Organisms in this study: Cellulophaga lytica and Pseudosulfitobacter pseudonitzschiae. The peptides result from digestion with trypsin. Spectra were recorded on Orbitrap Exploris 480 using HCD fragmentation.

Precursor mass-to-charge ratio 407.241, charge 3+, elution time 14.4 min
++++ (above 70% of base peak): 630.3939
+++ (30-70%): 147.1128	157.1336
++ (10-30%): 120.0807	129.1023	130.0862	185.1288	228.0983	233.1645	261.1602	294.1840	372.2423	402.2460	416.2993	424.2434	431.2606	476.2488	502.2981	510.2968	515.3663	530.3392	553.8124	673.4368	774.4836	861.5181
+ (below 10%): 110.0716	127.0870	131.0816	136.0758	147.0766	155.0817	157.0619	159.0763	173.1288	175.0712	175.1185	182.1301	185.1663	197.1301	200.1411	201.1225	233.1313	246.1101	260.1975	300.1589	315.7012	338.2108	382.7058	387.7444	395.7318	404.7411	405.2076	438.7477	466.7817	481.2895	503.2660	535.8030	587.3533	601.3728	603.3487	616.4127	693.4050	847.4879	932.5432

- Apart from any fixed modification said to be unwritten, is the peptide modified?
  No, none.

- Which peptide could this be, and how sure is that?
  ISSASTGSILRK (near certain)

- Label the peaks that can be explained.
  y1: 147.1128
y3: 416.2993
y5: 616.4127
y6: 673.4368
y7: 774.4836
y7(2+): 387.7444
y8: 861.5181
y8(2+): 431.2606
y9: 932.5432
y9(2+): 466.7817
y10(2+): 510.2968
y11(2+): 553.8124
b2: 201.1225
y1-H2O: 129.1023
y1-NH3: 130.0862
y3-NH3(2+): 200.1411
a2: 173.1288
SSA-H2O internal: 228.0983
SSA internal: 246.1101

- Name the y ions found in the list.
  y1, y3, y5, y6, y7, y8, y9, y10 and y11.

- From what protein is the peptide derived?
  Helicase HerA-like C-terminal domain-containing protein (Celly_2192, F0RF38, Cellulophaga lytica), residues 199 to 210.